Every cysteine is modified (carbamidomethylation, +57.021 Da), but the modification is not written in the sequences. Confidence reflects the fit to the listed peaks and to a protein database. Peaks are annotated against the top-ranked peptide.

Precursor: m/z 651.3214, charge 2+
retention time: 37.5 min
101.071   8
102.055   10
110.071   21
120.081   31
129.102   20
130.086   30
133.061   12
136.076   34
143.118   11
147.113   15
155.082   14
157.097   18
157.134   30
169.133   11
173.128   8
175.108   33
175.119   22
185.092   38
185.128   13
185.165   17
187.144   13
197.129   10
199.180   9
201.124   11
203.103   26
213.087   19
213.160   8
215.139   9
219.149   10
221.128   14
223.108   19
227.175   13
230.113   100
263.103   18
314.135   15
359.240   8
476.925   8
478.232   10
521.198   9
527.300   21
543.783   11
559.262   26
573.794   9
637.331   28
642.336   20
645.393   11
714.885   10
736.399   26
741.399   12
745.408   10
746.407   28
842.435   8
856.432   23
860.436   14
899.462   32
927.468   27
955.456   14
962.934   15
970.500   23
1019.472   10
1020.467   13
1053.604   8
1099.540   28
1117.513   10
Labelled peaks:
- 175.119: y1 +R
- 359.240: y3 +AI
- 637.331: y5 +YD
- 736.399: y6 +V
- 899.462: y7 +Y
- 970.500: y8 +A
- 1099.540: y9 +E
- 203.103: b2 +TT
- 185.092: b2-H2O
- 314.135: b3-H2O
- 175.108: a2
- 102.055: Imm-E
- 136.076: Imm-Y
ID: TTEAYVYDAIR (confidence 0.99)
Modified residues: none; Molecular formula: C58H88N14O20; Calculated monoisotopic mass: 1300.6299 Da; Error: -1.3 ppm
Apparently also in the isolation window: FDIADVNANPAR (2+), giving b2 263.103, y6 642.336, y7 741.399, y8 856.432, y9 927.468

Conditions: The digesting enzyme was trypsin. Acquired on Orbitrap Exploris 480 with HCD.